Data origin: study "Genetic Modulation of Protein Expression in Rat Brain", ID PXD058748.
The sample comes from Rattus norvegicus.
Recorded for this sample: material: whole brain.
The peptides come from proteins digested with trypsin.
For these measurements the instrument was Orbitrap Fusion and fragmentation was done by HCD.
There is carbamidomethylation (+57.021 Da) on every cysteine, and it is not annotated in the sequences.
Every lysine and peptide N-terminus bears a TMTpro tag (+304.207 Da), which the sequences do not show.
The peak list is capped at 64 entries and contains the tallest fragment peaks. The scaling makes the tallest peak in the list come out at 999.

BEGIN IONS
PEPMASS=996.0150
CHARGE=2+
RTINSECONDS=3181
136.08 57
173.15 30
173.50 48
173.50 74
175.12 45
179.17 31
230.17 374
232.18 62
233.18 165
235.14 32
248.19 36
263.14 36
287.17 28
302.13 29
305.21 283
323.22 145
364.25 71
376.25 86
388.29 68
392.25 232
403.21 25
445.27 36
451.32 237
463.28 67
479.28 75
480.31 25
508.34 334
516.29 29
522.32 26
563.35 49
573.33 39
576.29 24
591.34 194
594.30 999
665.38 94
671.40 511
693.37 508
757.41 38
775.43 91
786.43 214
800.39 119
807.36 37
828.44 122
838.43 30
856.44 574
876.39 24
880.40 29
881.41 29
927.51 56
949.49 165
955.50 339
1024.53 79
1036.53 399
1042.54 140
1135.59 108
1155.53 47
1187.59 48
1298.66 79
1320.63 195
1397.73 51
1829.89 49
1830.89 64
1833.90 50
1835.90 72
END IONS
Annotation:
y1: 451.32
y2: 508.34
y3: 671.40
y4: 786.43
y5: 949.49
y6: 1036.53
y7: 1135.59
y8: 1298.66
y9: 1397.73
y11²⁺: 800.39
b1: 392.25
b2: 479.28
b3: 594.30
b4: 693.37
b5: 856.44
b6: 955.50
b7: 1042.54
b9: 1320.63
b3-H2O: 576.29
b5-H2O: 838.43
b7-H2O: 1024.53
b8-H2O: 1187.59
a1: 364.25
a4: 665.38
a5: 828.44
a6: 927.51
internal VY-CO: 235.14
internal VY: 263.14
internal SDV: 302.13
Y immonium: 136.08
cleaved tag: 305.21
First choice: SSDVYVSYDYGK
ID confidence: firm, 99%
Other candidates: none
Mods: only the fixed ones
Theoretical neutral mass: 1990.0181 Da
Mass error: -1.3 ppm
Cleavages seen: 11 of 11
From protein: Sortilin-related receptor (Sorl1, P0DSP1)
Position in protein: 132-143
Measured neutral mass: 1990.015 Da